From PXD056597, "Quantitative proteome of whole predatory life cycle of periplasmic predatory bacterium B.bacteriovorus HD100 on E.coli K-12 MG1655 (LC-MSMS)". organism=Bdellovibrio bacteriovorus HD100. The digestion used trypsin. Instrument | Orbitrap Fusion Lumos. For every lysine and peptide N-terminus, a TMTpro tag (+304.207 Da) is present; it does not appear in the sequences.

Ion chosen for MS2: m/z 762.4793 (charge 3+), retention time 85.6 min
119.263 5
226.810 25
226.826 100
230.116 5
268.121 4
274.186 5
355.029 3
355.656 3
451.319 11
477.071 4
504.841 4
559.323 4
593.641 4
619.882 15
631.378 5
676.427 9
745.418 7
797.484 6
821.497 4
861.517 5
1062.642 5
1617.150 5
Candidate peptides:
  KTGITELLEQIK 0.99
PTMs: only the fixed ones | Molecular formula: C85[13C]21H184N18[15N]6O29 | Calculated monoisotopic mass: 2284.4188 Da | Error: -1.2 ppm | Matched intensity: 23% | Bond coverage: 7 of 11 | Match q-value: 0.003 | Protein's organism: Bdellovibrio bacteriovorus | Measured neutral mass: 2284.416 Da
Fragment matches:
451.319  y1
821.497  y4
504.841  b4(2+)
619.882  b6(2+)
676.427  b7(2+)
797.484  b9(2+)
861.517  b10(2+)